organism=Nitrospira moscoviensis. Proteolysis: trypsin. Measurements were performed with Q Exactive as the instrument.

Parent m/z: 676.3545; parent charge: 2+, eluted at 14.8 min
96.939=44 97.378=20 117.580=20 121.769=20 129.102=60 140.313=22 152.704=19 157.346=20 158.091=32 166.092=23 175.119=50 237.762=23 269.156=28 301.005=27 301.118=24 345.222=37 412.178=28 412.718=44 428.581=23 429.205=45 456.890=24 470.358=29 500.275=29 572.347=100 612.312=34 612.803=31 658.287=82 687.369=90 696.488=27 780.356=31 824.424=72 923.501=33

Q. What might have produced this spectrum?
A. KNADVHN[Deamidated]GGIAVR (very high, 99%)

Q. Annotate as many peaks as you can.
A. 158.091 is y1-NH3, 175.119 is y1, 345.222 is y3, 412.178 is b4-NH3, 412.718 is y8²⁺, 429.205 is b4, 572.347 is y6, 612.312 is y12²⁺, 687.369 is y7, 780.356 is b7, 824.424 is y8, 923.501 is y9

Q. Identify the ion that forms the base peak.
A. Peak at m/z 572.347, assigned y6: the last 6 residues (GGIAVR), charge 1+.

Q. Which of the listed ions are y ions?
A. y1, y3, y6, y7, y8, y9 and y12.